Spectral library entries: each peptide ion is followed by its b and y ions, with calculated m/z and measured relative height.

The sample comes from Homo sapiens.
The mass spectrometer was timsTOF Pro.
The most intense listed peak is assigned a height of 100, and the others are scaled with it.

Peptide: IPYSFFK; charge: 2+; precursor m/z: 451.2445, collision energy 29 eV
294.181	100	y2
441.250	84	y3
528.282	56	y4
608.308	63	b5
691.345	86	y5
788.398	99	y6

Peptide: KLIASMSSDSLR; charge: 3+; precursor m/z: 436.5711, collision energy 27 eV
288.203	55	y2
355.270	42	b3
375.235	77	y3
426.307	43	b4
490.262	74	y4
513.340	40	b5
577.294	47	y5
644.380	58	b6
664.326	100	y6
731.412	24	b7
795.367	47	y7
882.399	33	y8
933.471	4	b9

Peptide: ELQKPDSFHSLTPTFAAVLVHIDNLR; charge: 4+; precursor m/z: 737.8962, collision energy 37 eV
499.287	100	b4
539.822	84	y9++
630.357	98	y5
767.416	94	y6
783.444	76	y14++
866.484	60	y7
935.970	78	b17++
979.568	60	y8
1078.637	41	y9
1149.674	42	y10
1220.711	41	y11